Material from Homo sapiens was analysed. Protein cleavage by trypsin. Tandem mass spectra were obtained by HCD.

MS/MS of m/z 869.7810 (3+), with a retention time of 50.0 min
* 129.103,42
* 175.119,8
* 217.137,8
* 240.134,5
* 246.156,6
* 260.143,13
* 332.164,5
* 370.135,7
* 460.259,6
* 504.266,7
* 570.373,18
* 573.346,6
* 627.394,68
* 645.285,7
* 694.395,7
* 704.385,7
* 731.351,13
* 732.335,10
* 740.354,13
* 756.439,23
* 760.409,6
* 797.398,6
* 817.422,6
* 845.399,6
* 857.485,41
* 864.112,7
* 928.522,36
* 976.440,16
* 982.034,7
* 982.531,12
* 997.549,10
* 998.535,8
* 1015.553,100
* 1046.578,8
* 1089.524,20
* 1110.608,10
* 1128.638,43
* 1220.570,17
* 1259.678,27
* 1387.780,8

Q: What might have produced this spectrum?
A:
#1 GNSEEKSLMIMKMISATEGPVKAR	99%

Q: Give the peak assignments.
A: y10 (1015.553) | y6 (627.394) | y11 (1128.638) | y8 (857.485) | y9 (928.522) | y12 (1259.678) | y7 (756.439) | b10 (1089.524) | y5 (570.373) | b11 (1220.570) | b9 (976.440) | int MK (260.143) | b13-H2O 2+ (731.351) | b13 2+ (740.354) | y18 2+ isotope (982.531) | y10-H2O (997.549) | y20 2+ (1110.608) | y1 (175.119) | y10-NH3 (998.535) | y13 (1387.780) | b4-H2O (370.135) | y13 2+ (694.395) | y18 2+ (982.034) | p-NH3 3+ (864.112) | b6 (645.285) | int MIMK (504.266) | int KSLM (460.259) | b8 (845.399) | y2 (246.156) | int SLM (332.164)